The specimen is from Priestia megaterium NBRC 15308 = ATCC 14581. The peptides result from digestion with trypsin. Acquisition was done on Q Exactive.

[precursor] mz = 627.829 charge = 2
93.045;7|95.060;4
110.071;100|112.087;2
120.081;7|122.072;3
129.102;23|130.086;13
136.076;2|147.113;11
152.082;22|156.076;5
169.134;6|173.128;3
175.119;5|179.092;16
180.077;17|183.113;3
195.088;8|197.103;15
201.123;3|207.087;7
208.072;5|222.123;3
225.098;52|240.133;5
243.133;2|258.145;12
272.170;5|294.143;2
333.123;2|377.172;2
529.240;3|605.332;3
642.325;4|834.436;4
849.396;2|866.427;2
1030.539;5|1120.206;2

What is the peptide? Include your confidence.
HSPVTQCLLEK
Chance of being right: 0.99

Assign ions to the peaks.
110.071 (imm(H)) | 129.102 (y1-18) | 130.086 (y1-17) | 147.113 (y1) | 173.128 (internal VT-28) | 183.113 (internal VT-18) | 197.103 (a2) | 201.123 (internal VT) | 207.087 (b2-18) | 225.098 (b2) | 243.133 (internal LE) | 258.145 (y2-18) | 333.123 (internal TQC) | 377.172 (b7^2) | 529.240 (internal PVTQC) | 605.332 (y5) | 642.325 (internal PVTQCL) | 834.436 (y7) | 849.396 (b8-17)

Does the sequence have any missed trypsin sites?
The peptide contains none.

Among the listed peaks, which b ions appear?
b2 and b7.

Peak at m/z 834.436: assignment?
The ion at m/z 834.436 is y7, corresponding to the last 7 residues (TQCLLEK), charge 1+.